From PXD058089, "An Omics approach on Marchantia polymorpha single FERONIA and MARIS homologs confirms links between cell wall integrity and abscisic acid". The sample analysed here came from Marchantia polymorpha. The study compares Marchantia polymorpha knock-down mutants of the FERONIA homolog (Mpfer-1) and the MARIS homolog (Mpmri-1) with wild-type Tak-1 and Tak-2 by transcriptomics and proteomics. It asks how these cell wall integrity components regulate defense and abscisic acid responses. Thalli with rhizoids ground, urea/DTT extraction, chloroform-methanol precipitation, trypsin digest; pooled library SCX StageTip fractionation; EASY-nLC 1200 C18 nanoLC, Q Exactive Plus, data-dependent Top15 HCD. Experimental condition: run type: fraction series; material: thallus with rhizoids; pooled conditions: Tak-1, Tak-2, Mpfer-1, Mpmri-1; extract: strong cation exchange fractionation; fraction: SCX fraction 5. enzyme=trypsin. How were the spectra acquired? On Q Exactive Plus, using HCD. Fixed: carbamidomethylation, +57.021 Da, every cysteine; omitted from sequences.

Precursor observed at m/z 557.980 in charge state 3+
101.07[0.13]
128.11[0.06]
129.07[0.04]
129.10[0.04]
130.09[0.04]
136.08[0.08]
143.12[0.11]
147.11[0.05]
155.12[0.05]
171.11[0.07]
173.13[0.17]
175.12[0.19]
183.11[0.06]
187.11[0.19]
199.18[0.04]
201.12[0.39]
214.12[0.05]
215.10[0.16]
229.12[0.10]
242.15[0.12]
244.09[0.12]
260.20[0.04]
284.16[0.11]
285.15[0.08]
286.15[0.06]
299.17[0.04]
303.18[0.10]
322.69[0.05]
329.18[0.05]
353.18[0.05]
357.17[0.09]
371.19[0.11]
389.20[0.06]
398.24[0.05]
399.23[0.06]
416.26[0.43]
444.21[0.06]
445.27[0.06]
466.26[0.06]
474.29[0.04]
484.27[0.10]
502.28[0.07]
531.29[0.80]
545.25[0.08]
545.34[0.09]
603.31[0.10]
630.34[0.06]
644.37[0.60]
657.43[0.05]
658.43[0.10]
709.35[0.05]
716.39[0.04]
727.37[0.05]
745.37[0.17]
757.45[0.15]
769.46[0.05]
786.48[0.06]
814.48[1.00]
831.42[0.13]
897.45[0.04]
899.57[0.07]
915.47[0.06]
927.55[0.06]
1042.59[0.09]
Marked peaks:
ion	m/z
y1+ +R	175.12
y2+ +Q	303.18
y3+ +L	416.26
y4+ +D	531.29
y5+ +L	644.37
y5++	322.69
y6+ +L	757.45
y7+ +G	814.48
y8+ +I	927.55
y9+ +D	1042.59
b2+ +VT	201.12
b4+ +TS	389.20
b5+ +I	502.28
b6+ +Q	630.34
b7+ +D	745.37
b9+ +IG	915.47
y2-NH3+	286.15
y3-NH3+	399.23
b2-H2O+	183.11
b3-H2O+	284.16
b4-H2O+	371.19
b5-H2O+	484.27
a2+	173.13
a5+	474.29
int(IG-CO)	143.12
int(IG)	171.11
int(DI)	229.12
int(IQ)	242.15
int(QD)	244.09
int(SIQ)	329.18
int(IQD)	357.17
int(SIQD)	444.21
immonium Q	101.07
Proposed sequence: VTTSIQDIGLLDLQR
Estimated probability: 99%
Competing matches: none found
Elemental formula: C72H126N20O25
Calculated monoisotopic mass: 1670.9203 Da
Intensity explained: 74%
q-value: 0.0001
Protein match: AMP-dependent synthetase/ligase domain-containing protein (AXG93_333s1060, A0A176VUG2)
Measured neutral mass: 1670.918 Da